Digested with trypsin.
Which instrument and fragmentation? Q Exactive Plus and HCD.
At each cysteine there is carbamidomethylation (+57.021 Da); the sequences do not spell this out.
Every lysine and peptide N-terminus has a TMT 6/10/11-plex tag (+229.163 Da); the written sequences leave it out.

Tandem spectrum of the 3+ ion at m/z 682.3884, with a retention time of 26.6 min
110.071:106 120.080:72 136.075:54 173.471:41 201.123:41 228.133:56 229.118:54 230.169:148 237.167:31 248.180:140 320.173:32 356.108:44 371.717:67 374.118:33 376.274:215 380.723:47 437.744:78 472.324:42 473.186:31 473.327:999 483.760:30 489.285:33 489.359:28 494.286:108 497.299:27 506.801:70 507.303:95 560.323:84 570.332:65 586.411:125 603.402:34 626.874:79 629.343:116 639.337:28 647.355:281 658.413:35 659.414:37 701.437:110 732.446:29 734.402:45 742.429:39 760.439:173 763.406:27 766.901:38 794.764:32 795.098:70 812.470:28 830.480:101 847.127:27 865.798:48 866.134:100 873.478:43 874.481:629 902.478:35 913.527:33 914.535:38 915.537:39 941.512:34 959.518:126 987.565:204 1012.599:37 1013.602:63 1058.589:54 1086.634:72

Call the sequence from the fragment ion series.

The precursor sits at m/z 682.3884 with charge 3+, so the neutral mass is 2044.143 Da.

The y ladder begins at 19.018 (water plus a proton) and is read from the C-terminus:
y1 376.274: +357.256 = K(+229.16)
y2 473.327: +97.053 = P
y3 586.411: +113.084 = L/I
y4 701.437: +115.026 = D
y5 830.480: +129.043 = E
y6 959.518: +129.038 = E
y7 1058.589: +99.071 = V
How far from the last y ion to MH+? 986.56 = a gap, not read here

The b-ion series, read from the N-terminus, with a start of 1.007 (one proton):
b(n) 489.285: +488.278 = perhaps C(+57.02) + V, or M + Q, after taking off the terminal +229.16 (order unknown)
b(n) 560.323: +71.038 = A
b(n) 647.355: +87.032 = S
b(n) 760.439: +113.084 = L/I
b(n) 874.481: +114.042 = N
b(n) 987.565: +113.084 = L/I
b(n) 1086.634: +99.069 = V

So far the sequence reads [488.278 Da]ASLNLVEEDLPK, with masses in place of the unread parts. Each L may be isoleucine.

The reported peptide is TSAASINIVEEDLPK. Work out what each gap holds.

The gap of 488.278 is [+229.1629]-TSA, calculated 488.280.
Total: 2044.146 Da calculated, 2044.143 Da from the precursor.

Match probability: 99%
Ions assigned: 376.274 -> y1; 473.327 -> y2; 237.167 -> y2^2+; 586.411 -> y3; 701.437 -> y4; 830.480 -> y5; 959.518 -> y6; 1058.589 -> y7; 489.285 -> b3; 560.323 -> b4; 647.355 -> b5; 760.439 -> b6; 874.481 -> b7; 987.565 -> b8; 1086.634 -> b9; 812.470 -> y5-H2O; 941.512 -> y6-H2O; 629.343 -> b5-H2O; 742.429 -> b6-H2O; 732.446 -> a6; 201.123 -> int SI; 228.133 -> int IN; 229.118 -> int VE; 356.108 -> int EED-H2O; 374.118 -> int EED; 473.186 -> int VEED; 230.169 -> intact tag